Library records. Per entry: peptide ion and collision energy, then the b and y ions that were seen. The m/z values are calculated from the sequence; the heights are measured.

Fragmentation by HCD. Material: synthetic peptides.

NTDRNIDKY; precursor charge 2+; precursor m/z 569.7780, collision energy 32
182.081  9.0 (y1)
216.098  6.0 (b2)
310.176  18.0 (y2)
404.719  2.0 (y6(2+))
415.194  2.0 (b7(2+))
425.203  6.0 (y3)
479.241  4.0 (b8(2+))
487.226  4.0 (b4)
512.757  3.0 (y8(2+))
601.269  14.0 (b5)
652.330  1.0 (y5)
714.353  24.0 (b6)
808.431  3.0 (y6)
829.380  100.0 (b7)
923.458  9.0 (y7)
957.475  10.0 (b8)
1024.506  3.0 (y8)

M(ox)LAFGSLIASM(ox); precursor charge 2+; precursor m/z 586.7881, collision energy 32
166.053  89.0 (y1)
253.085  100.0 (y2)
261.127  30.0 (b2)
324.122  33.0 (y3)
332.164  31.0 (b3)
437.206  5.0 (y4)
479.232  4.0 (b4)
536.254  4.0 (b5)
623.286  9.0 (b6)
736.370  22.0 (b7)
849.454  7.0 (b8)

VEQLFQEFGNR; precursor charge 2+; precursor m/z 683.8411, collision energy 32
175.119  27.1 (y1)
229.118  24.7 (b2)
289.162  4.9 (y2)
346.183  17.3 (y3)
357.177  39.5 (b3)
449.214  2.5 (y7(2+))
493.252  29.6 (y4)
622.294  28.4 (y5)
750.353  45.7 (y6)
897.421  100.0 (y7)
1010.505  42.0 (y8)
1138.564  24.7 (y9)

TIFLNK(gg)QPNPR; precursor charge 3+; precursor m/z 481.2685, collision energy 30
175.119  3.0 (y1)
215.139  23.0 (b2)
242.137  5.0 (y4(2+))
272.172  15.0 (y2)
362.207  4.0 (b3)
386.215  6.0 (y3)
427.236  6.0 (y6(2+))
483.267  100.0 (y4)
484.257  30.0 (y7(2+))
540.799  6.0 (y8(2+))
585.817  3.0 (b9(2+))
611.326  26.0 (y5)
614.333  18.0 (y9(2+))
831.472  1.0 (b6)
853.464  14.0 (y6)
967.507  21.0 (y7)
1080.591  2.0 (y8)

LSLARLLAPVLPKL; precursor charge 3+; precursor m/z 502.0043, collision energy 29
132.102  5.0 (y1)
201.123  25.0 (b2)
260.197  8.0 (y2)
271.176  3.0 (b5(2+))
314.207  3.0 (b3)
327.719  8.0 (b6(2+))
333.731  92.0 (y6(2+))
357.250  100.0 (y3)
369.250  5.0 (y7(2+))
384.261  4.0 (b7(2+))
468.305  6.0 (b9(2+))
470.334  26.0 (y4)
541.346  6.0 (b5)
569.402  11.0 (y5)
595.903  30.0 (y11(2+))
652.445  73.0 (y12(2+))
654.430  21.0 (b6)
666.455  54.0 (y6)
686.956  5.0 (b13(2+))
695.961  98.0 (y13(2+))
737.492  14.0 (y7)
767.514  22.0 (b7)
838.551  54.0 (b8)
1034.672  39.0 (b10)

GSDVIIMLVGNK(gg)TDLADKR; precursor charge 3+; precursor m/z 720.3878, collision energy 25
145.061  2.0 (b2)
175.119  3.0 (y1)
260.088  22.0 (b3)
303.214  12.0 (y2)
359.156  35.0 (b4)
418.241  2.0 (y3)
472.240  22.0 (b5)
489.278  2.0 (y4)
530.791  2.0 (y8(2+))
585.324  8.0 (b6)
587.812  5.0 (y9(2+))
602.362  4.0 (y5)
616.323  26.0 (y10(2+))
665.857  25.0 (y11(2+))
716.365  5.0 (b7)
717.389  4.0 (y6)
722.399  27.0 (y12(2+))
779.401  2.0 (b14(2+))
787.920  61.0 (y13(2+))
818.437  4.0 (y7)
829.449  4.0 (b8)
835.943  4.0 (b15(2+))
844.462  100.0 (y14(2+))
901.004  72.0 (y15(2+))
928.517  2.0 (b9)
950.538  8.0 (y16(2+))
1008.051  8.0 (y17(2+))
1060.575  1.0 (y8)
1231.639  6.0 (y10)
1330.707  2.0 (y11)

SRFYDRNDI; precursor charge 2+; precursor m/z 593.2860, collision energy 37
132.102  13.0 (y1)
244.140  26.1 (b2)
391.209  8.7 (b3)
413.204  30.4 (b6(2+))
470.225  26.1 (b7(2+))
517.273  43.5 (y4)
527.739  100.0 (b8(2+))
554.272  28.3 (b4)
632.300  21.7 (y5)
669.299  84.8 (b5)
795.363  34.8 (y6)
942.432  73.9 (y7)

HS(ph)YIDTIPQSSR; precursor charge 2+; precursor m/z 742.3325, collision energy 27
175.119  4.0 (y1)
262.151  2.0 (y2)
305.065  22.0 (b2)
349.183  5.0 (y3)
468.128  5.0 (b3)
477.242  2.0 (y4)
574.294  100.0 (y5)
581.212  16.0 (b4)
687.378  13.0 (y6)
696.239  18.0 (b5)
788.426  30.0 (y7)
797.287  5.0 (b6)
903.453  35.0 (y8)
910.371  18.0 (b7)
1016.537  22.0 (y9)
1135.482  2.0 (b9)
1179.600  28.0 (y10)
1346.599  12.0 (y11)

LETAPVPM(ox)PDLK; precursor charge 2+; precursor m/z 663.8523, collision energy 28
147.113  3.0 (y1)
243.134  39.0 (b2)
260.197  4.0 (y2)
344.182  31.0 (b3)
358.686  9.0 (y6(2+))
415.219  4.0 (b4)
456.747  28.0 (y8(2+))
472.277  10.0 (y4)
716.365  66.0 (y6)
815.433  4.0 (y7)
912.486  100.0 (y8)
983.523  11.0 (y9)
1084.571  17.0 (y10)

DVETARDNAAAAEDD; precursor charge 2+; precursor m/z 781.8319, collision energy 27
134.045  24.0 (y1)
215.103  18.0 (b2)
249.072  65.0 (y2)
344.145  9.0 (b3)
378.114  29.0 (y3)
445.193  3.0 (b4)
449.151  29.0 (y4)
451.204  2.0 (b8(2+))
486.723  25.0 (b9(2+))
520.189  25.0 (y5)
522.241  50.0 (b10(2+))
557.760  56.0 (b11(2+))
591.226  12.0 (y6)
593.278  15.0 (b12(2+))
657.800  4.0 (b13(2+))
662.263  3.0 (y7)
672.331  6.0 (b6)
715.313  1.0 (b14(2+))
787.358  5.0 (b7)
901.401  13.0 (b8)
972.438  42.0 (b9)
1043.475  80.0 (b10)
1047.434  5.0 (y10)
1114.512  100.0 (b11)
1118.471  7.0 (y11)
1185.549  69.0 (b12)
1219.519  9.0 (y12)
1314.592  23.0 (b13)
1348.561  6.0 (y13)

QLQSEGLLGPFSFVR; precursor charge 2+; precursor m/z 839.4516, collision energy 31
175.119  11.0 (y1)
242.150  22.0 (b2)
274.187  4.0 (y2)
370.208  13.0 (b3)
508.288  6.0 (y4)
718.880  6.0 (y13(2+))
752.409  31.0 (y6)
809.430  100.0 (y7)
922.515  58.0 (y8)
1035.599  11.0 (y9)
1092.620  57.0 (y10)
1221.663  17.0 (y11)
1308.695  29.0 (y12)
1436.753  22.0 (y13)